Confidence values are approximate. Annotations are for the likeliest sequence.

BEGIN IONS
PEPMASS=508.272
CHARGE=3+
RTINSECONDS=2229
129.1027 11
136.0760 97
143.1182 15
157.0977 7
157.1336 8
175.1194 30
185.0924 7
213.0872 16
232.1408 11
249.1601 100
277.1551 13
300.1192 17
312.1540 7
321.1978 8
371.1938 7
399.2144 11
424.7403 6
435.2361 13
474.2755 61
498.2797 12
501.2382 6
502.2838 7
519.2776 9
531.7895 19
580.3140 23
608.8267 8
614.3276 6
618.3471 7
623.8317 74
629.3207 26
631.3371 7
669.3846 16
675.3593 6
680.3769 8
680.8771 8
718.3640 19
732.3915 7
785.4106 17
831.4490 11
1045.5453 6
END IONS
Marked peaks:
ion	m/z
a2	249.1601
immonium Y	136.0760
y11++	623.8317
y8++	474.2755
y1	175.1194
y10++	580.3140
y9++	531.7895
y6-NH3	718.3640
int(SPD)	300.1192
int(PD)	213.0872
y3	435.2361
b2	277.1551
y7-NH3	831.4490
y12++ M+1	680.8771
y12++	680.3769
int(SP)	185.0924
int(PDV)	312.1540
y5-NH3	631.3371
int(SP-CO)	157.0977
y7++	424.7403
y9-NH3	1045.5453
Best candidate: YISPDVLSGRPYR [0.99]
Molecular formula: C69H107N19O20 | Calculated mass: 1521.7940 Da | Bond coverage: 8 of 12 | Protein's organism: Homo sapiens | Measured neutral mass: 1521.794 Da | Order not shown by the fragments: L7-R10, P11-Y12

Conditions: The sample under study is from Homo sapiens. Frag. method: HCD.